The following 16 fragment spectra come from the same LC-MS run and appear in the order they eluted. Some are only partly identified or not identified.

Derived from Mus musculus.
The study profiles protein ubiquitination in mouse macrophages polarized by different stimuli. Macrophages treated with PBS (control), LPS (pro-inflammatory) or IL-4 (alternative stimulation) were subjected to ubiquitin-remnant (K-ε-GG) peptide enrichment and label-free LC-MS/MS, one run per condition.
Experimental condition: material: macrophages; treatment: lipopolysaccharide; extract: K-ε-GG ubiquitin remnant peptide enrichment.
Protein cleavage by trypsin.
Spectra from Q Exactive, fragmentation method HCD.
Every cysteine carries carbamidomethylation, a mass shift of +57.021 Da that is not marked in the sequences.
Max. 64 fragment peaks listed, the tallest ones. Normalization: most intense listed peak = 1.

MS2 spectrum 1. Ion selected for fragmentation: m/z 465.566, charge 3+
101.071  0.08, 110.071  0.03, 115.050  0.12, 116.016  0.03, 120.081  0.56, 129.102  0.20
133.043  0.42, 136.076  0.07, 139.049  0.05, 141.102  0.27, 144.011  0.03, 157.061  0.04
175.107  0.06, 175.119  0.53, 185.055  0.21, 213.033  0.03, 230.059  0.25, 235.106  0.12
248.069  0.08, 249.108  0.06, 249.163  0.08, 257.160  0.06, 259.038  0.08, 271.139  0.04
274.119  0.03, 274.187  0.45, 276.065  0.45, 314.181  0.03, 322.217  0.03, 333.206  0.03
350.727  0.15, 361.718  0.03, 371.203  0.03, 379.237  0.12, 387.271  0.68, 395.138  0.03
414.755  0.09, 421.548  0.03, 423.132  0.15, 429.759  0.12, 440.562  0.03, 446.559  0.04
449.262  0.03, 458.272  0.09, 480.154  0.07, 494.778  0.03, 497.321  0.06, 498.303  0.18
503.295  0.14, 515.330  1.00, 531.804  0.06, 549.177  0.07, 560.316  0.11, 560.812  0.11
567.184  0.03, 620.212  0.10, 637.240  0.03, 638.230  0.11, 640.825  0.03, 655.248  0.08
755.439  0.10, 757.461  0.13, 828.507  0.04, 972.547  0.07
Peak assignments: 101.071 imm Q, 120.081 imm F, 133.043 a1, 175.119 y1, 248.069 a2, 257.160 y2-NH3, 274.187 y2, 276.065 b2, 314.181 AK[+114.0429] internal, 371.203 K[+114.0429]Q internal, 379.237 y5^2+, 387.271 y3, 395.138 a3, 414.755 y6^2+, 423.132 b3, 449.262 y7-H2O^2+, 458.272 y7^2+, 480.154 b4, 497.321 y4-H2O, 498.303 y4-NH3, 515.330 y4, 549.177 b5-H2O, 560.316 y9^2+, 567.184 b5, 620.212 b6-H2O, 638.230 b6, 757.461 y5, 828.507 y6, 972.547 y8
Suggested sequence: CDFGSAK[+114.0429]QLVR (prob. 0.99)

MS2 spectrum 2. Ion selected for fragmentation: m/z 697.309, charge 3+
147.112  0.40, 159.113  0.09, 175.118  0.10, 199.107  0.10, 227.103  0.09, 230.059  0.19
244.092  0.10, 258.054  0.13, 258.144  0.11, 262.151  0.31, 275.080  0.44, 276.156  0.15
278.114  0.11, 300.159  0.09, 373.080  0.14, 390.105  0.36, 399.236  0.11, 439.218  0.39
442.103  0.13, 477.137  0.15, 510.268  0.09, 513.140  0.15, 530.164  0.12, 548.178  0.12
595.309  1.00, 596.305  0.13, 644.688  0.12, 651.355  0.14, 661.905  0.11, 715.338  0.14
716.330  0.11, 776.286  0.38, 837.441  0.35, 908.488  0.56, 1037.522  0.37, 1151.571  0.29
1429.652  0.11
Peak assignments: 147.112 y1, 244.092 NE internal, 258.054 b2-NH3, 258.144 y2-H2O, 275.080 b2, 276.156 y2, 278.114 YN internal, 373.080 b3-NH3, 390.105 b3, 399.236 K[+114.0429]GV internal, 439.218 y3, 477.137 b4, 510.268 y8-H2O^2+, 530.164 b5-H2O, 548.178 b5, 595.309 y5, 715.338 y11^2+, 776.286 b7, 837.441 y6, 908.488 y7, 1037.522 y8, 1151.571 y9, 1429.652 y11
Suggested sequence: CNDSALDYNEAK[+114.0429]GVYEK (prob. 0.99)

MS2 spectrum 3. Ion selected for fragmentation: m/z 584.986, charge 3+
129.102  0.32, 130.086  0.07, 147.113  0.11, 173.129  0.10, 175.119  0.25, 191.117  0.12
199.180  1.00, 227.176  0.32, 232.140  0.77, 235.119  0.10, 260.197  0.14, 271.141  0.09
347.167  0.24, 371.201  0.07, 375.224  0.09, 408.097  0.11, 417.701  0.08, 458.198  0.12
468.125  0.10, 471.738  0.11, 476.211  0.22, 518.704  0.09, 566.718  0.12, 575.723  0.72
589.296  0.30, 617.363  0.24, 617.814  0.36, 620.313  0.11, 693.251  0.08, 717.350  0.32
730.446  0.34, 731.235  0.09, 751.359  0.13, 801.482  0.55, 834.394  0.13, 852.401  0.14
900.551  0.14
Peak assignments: 129.102 y1-H2O, 130.086 y1-NH3, 147.113 y1, 235.119 b2, 260.197 y2, 375.224 y3, 417.701 b9-H2O^2+, 617.363 y4, 620.313 b7, 730.446 y5, 751.359 b8, 801.482 y6, 834.394 b9-H2O, 852.401 b9, 900.551 y7
Suggested sequence: HPLTGGGMTVALK[+114.0429]DIK isolated at M+1 (prob. 0.99)

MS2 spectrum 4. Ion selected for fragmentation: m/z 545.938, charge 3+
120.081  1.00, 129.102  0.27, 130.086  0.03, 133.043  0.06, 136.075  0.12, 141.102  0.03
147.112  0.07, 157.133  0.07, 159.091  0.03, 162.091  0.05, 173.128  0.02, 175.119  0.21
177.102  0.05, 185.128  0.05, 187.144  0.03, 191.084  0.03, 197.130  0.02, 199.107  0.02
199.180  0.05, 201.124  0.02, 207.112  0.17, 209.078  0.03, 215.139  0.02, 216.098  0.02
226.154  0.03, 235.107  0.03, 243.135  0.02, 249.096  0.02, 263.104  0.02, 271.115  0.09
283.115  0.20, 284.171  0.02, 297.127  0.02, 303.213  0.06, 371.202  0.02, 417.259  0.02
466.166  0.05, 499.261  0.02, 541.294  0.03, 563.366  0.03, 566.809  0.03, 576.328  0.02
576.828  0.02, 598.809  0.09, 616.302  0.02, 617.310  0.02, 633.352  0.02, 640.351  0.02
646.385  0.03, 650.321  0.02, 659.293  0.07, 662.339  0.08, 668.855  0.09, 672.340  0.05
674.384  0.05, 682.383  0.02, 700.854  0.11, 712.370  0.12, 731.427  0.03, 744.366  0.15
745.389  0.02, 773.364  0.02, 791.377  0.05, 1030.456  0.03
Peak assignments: 120.081 imm F, 175.119 y1, 207.112 a2, 235.107 b2, 263.104 FD internal, 303.213 y2, 541.294 y7^2+, 563.366 y4, 566.809 y8-CH4SO^2+, 598.809 y8^2+, 668.855 y10-CH4SO^2+, 672.340 y9^2+, 700.854 y10^2+, 712.370 y11-CH4SO^2+, 744.366 y11^2+
Suggested sequence: FSGFDEK[+114.0429]M[+15.9949]FLKR isolated at M+1 (prob. 0.95)

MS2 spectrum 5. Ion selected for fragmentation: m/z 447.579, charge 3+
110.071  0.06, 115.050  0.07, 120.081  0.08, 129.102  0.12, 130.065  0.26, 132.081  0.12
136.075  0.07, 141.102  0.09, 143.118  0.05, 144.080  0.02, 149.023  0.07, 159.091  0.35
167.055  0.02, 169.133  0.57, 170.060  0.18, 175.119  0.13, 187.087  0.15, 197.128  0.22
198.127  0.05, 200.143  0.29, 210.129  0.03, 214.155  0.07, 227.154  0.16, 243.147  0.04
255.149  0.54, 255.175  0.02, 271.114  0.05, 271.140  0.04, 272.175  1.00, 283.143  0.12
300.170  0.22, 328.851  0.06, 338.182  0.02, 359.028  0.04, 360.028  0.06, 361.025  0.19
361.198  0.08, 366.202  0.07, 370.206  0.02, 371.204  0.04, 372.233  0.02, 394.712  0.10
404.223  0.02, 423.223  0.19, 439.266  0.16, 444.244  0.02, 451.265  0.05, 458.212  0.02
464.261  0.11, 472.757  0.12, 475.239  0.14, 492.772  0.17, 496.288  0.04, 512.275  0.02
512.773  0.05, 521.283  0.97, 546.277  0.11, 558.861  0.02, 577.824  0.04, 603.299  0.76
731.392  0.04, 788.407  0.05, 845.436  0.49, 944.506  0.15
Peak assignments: 159.091 imm W, 169.133 PV-CO internal, 175.119 y1, 197.128 PV internal, 272.175 a2, 300.170 b2, 361.198 y2, 371.204 K[+114.0429]GA internal, 423.223 y6^2+, 439.266 PVK[+114.0429] internal, 458.212 y3-NH3, 472.757 y7^2+, 475.239 y3, 496.288 b4, 512.773 y8-NH3^2+, 521.283 y8^2+, 546.277 y4, 577.824 y9^2+, 603.299 y5, 845.436 y6, 944.506 y7
Suggested sequence: WLPVK[+114.0429]GANWR (prob. 0.99)

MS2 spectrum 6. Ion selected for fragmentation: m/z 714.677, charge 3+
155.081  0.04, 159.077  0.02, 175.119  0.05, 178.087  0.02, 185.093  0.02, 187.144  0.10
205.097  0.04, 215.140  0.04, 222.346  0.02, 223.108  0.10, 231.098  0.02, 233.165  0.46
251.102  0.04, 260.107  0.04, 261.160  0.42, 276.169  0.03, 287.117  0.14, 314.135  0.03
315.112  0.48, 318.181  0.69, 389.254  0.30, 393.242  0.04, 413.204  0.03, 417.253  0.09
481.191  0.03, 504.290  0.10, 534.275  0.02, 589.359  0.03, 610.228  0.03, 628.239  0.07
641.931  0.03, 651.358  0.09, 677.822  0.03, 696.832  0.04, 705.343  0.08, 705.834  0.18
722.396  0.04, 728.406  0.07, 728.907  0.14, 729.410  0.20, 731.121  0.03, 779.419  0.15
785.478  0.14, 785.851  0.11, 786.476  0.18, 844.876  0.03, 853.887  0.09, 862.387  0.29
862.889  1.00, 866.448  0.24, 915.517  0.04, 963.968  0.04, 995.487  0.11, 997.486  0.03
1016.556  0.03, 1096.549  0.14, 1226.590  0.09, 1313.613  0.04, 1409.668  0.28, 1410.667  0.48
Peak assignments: 155.081 PG internal, 175.119 y1, 185.093 PS internal, 205.097 FG internal, 231.098 ET internal, 233.165 a2, 261.160 b2, 314.135 PSE internal, 315.112 PGC internal, 318.181 b3, 389.254 a4, 417.253 b4, 504.290 y3, 628.239 PGCPSE internal, 651.358 y4, 696.832 y12-NH3^2+, 705.343 y12^2+, 722.396 y5, 779.419 y6, 853.887 y15-NH3^2+, 862.387 y15^2+, 862.889 y15^2+ 13C, 866.448 y7, 995.487 y8, 1096.549 y9, 1409.668 y12, 1410.667 y12 13C
Suggested sequence: LFGVPGCPSETESGAFK[+114.0429]SR isolated at M+2 (prob. 0.99)

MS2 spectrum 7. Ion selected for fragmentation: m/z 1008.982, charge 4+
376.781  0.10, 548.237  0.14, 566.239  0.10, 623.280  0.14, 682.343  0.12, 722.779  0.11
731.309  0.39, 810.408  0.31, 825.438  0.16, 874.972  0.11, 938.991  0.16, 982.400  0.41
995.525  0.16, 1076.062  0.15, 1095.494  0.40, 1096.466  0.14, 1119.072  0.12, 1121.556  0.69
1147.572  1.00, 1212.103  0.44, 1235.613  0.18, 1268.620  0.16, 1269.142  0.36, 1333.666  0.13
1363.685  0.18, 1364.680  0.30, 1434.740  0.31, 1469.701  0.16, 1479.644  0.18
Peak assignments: 548.237 b10^2+, 623.280 b6, 682.343 y10^2+, 810.408 y6, 938.991 y15^2+, 982.400 b9, 995.525 y16^2+, 1095.494 b10, 1119.072 y18^2+, 1121.556 y9, 1147.572 y19^2+, 1212.103 y20^2+, 1268.620 y21^2+, 1363.685 y10, 1364.680 y10 13C, 1434.740 y11, 1479.644 b14-NH3
Suggested sequence: EDAVHAMNNLNGTELEGSCLEVTLAK[+114.0429]PVDKEQYSR isolated at M+1 (prob. 0.75); EDAVHAMNNLN[+0.9840]GTELEGSCLEVTLAK[+114.0429]PVDKEQYSR (prob. 0.15)
The 1 Da shift has two readings: isotope or deamidation.

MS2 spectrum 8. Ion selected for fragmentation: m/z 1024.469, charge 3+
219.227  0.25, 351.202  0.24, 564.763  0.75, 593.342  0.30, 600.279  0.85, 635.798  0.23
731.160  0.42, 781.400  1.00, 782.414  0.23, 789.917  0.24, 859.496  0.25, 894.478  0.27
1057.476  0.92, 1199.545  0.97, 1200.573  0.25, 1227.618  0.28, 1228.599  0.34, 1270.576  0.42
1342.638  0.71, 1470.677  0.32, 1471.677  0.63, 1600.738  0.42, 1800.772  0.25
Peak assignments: 351.202 y3, 564.763 b10^2+, 593.342 y4, 600.279 b11^2+, 635.798 b12^2+, 781.400 y6, 894.478 y7, 1057.476 b9, 1199.545 b11, 1227.618 y10, 1270.576 b12, 1342.638 y11, 1470.677 b14, 1471.677 y12, 1600.738 y13
Suggested sequence: LREEEVDADAAAAEEEDGEFLGMK[+114.0429]GFK isolated at M+1 (prob. 0.90)

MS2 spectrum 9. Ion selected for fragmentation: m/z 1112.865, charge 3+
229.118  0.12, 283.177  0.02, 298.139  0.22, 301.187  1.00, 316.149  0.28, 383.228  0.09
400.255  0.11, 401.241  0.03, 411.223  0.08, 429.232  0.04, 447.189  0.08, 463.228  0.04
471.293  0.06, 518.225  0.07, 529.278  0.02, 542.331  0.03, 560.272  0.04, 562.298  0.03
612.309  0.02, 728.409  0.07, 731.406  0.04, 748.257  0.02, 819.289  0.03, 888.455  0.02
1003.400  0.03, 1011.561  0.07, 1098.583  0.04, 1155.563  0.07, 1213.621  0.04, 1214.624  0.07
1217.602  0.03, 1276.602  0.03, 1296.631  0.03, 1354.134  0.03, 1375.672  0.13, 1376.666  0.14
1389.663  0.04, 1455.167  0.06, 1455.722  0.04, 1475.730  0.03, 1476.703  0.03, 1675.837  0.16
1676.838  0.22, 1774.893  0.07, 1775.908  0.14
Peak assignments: 229.118 b2, 283.177 y3-H2O, 298.139 b3-H2O, 301.187 y3, 316.149 b3, 383.228 y4-NH3, 400.255 y4, 401.241 a4, 411.223 b4-H2O, 429.232 b4, 447.189 DSLM internal, 463.228 GYK[+114.0429] internal, 471.293 y5, 542.331 y6, 560.272 b5, 562.298 VGYK[+114.0429] internal, 612.309 PSVWAA internal, 728.409 y7, 1011.561 y10, 1098.583 y11, 1213.621 y12, 1675.837 y15, 1676.838 y15 13C, 1774.893 y16, 1775.908 y16 13C
Suggested sequence: IDSLMADGTCQDAAIVGYK[+114.0429]DSPSVWAAVPGK (prob. 0.90)

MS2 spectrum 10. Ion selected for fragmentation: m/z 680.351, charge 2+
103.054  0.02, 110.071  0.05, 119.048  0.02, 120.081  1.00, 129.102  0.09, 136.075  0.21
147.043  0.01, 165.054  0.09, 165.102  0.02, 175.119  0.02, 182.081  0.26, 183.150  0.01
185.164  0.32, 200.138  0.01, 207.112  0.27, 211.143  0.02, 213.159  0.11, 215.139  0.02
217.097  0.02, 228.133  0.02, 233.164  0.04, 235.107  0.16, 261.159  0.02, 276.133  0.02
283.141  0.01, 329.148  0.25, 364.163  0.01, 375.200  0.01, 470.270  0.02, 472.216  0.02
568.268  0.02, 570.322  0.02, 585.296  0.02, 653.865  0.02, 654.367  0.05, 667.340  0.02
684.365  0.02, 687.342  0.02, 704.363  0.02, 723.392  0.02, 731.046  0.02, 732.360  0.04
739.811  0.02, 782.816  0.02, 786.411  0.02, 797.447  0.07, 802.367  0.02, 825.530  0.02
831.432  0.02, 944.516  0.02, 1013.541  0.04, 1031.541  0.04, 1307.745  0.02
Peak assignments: 120.081 imm F, 136.075 imm Y, 182.081 y1, 185.164 a2, 200.138 NI-CO internal, 207.112 FS-CO internal, 213.159 b2, 217.097 FS-H2O internal, 228.133 NI internal, 233.164 IF-CO internal, 235.107 FS internal, 261.159 IF internal, 329.148 y2, 375.200 NIF internal, 470.270 K[+114.0429]NI internal, 472.216 DK[+114.0429]N internal, 570.322 b4, 585.296 DK[+114.0429]NI internal, 667.340 b5-NH3, 684.365 b5, 797.447 b6, 944.516 b7, 1013.541 b8-H2O, 1031.541 b8
Suggested sequence: LVDK[+114.0429]NIFSFY (prob. 0.99)

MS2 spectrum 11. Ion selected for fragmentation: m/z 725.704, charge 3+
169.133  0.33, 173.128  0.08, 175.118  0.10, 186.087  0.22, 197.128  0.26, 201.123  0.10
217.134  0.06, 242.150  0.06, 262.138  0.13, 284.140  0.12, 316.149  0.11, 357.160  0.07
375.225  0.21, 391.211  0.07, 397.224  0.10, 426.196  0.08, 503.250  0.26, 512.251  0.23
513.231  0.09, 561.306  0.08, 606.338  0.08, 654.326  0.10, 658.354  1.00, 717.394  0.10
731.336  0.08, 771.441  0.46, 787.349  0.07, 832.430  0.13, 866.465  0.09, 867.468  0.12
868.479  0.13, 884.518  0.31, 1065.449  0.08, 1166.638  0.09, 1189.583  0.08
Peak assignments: 169.133 a2, 197.128 b2, 262.138 y2, 284.140 PW internal, 375.225 y3, 397.224 LPW internal, 426.196 PVND internal, 512.251 PWLD internal, 513.231 PVNDS internal, 561.306 y4, 658.354 y5, 771.441 y6, 884.518 y7
Suggested sequence: VPVNDSFCEK[+114.0429]ILPWLDK isolated at M+1 (prob. 0.90)

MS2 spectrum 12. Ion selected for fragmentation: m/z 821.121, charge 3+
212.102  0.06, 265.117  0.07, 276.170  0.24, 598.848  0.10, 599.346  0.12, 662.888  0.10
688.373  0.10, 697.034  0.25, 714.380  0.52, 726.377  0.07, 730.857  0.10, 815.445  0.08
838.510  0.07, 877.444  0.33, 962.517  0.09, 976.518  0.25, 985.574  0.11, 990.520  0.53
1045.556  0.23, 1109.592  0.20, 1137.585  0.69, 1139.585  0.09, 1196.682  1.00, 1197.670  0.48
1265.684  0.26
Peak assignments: 212.102 PN internal, 276.170 FK internal, 598.848 y11^2+, 599.346 b5, 662.888 y12^2+, 714.380 b6, 815.445 precursor-NH3^3+, 838.510 y8, 877.444 b7, 976.518 b17^2+, 985.574 y9, 990.520 b8, 1109.592 a9, 1137.585 b9, 1196.682 y11, 1265.684 b10
Suggested sequence: RSEILDYLFKPNFGASLHILK (prob. 0.90)

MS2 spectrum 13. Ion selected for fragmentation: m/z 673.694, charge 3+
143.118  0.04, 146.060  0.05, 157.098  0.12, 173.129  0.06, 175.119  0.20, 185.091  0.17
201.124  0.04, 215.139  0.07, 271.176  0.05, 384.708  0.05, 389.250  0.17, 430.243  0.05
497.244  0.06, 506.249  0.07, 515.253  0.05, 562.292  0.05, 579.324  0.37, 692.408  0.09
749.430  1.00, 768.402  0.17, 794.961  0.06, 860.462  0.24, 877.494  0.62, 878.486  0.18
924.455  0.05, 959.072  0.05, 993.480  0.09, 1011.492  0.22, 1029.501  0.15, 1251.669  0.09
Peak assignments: 157.098 a2, 173.129 LS-CO internal, 175.119 y1, 185.091 b2, 201.124 LS internal, 215.139 TI internal, 271.176 y2-NH3, 384.708 b7^2+, 389.250 y3, 430.243 y7-H2O^2+, 506.249 b10-H2O^2+, 515.253 b10^2+, 562.292 y4-NH3, 579.324 y4, 692.408 y5, 749.430 y6, 768.402 b7, 860.462 y7-NH3, 877.494 y7, 924.455 b9-H2O, 1011.492 b10-H2O, 1029.501 b10, 1251.669 y11
Suggested sequence: SPVFSHLSSSLQGLW[+3.9949]TIR (prob. 0.90)

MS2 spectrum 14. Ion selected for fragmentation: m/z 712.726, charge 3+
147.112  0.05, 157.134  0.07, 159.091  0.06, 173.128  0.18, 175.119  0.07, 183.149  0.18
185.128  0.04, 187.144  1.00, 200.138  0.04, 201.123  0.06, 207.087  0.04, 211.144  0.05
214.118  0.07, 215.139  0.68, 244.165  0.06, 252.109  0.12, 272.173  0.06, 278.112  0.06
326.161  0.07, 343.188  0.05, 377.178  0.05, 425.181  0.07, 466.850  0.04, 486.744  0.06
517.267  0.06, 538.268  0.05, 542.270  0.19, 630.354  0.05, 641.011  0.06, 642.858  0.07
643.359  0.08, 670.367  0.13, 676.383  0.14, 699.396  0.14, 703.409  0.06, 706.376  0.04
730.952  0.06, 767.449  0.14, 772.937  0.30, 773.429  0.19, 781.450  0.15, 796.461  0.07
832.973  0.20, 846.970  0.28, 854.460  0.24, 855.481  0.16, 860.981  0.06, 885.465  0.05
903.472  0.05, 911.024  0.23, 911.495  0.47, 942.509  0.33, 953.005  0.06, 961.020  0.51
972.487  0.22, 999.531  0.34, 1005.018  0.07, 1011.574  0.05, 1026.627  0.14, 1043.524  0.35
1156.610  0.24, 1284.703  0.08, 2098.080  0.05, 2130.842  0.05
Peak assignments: 157.134 LA-CO internal, 175.119 y1, 185.128 LA internal, 187.144 a2, 214.118 VN internal, 215.139 b2, 278.112 NY internal, 425.181 NYF internal, 486.744 y8^2+, 538.268 NYFL internal, 542.270 y4, 641.011 y16^3+, 642.858 y11^2+, 643.359 y11^2+ 13C, 670.367 y5, 699.396 y12^2+, 772.937 y13^2+, 854.460 y14^2+, 885.465 y7, 911.495 y15^2+, 961.020 y16^2+, 972.487 y8, 1043.524 y9, 1156.610 y10, 1284.703 y11
Suggested sequence: TLVNYFLKLASSQKGFYR isolated at M+1 (prob. 0.99)

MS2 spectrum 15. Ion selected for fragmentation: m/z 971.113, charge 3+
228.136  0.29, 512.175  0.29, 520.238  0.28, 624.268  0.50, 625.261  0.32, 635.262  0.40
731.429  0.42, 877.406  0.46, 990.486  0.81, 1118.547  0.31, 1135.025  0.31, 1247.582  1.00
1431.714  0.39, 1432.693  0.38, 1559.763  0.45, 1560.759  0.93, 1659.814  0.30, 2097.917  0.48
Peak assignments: 228.136 NL internal, 512.175 b6-NH3, 520.238 y4, 624.268 b7-H2O, 625.261 b7-NH3, 635.262 y5, 877.406 y6, 990.486 y7, 1118.547 y8, 1247.582 y9, 1431.714 y11, 1559.763 y12, 1560.759 y12 13C
Suggested sequence: EGGGNNLYGEEMVQALEQLK[+114.0429]DSEER isolated at M+2 (prob. 0.75); EGGGNNLYGEEMVQ[+0.9840]ALEQLK[+114.0429]DSEER isolated at M+1 (prob. 0.15)
The 1 Da shift has two readings: isotope or deamidation.

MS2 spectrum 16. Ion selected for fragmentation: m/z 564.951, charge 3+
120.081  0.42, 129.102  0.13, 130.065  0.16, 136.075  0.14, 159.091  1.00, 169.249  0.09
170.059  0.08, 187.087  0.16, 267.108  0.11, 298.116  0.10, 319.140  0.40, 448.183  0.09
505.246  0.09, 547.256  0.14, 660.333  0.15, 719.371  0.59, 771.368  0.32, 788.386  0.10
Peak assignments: 120.081 imm F, 136.075 imm Y, 159.091 imm W, 267.108 EH internal, 319.140 y2, 448.183 y3, 505.246 b3, 547.256 y4, 660.333 y5, 719.371 b5, 771.368 y6-NH3, 788.386 y6
Suggested sequence: K[+114.0429]FDTLWQLVEHY (prob. 0.99)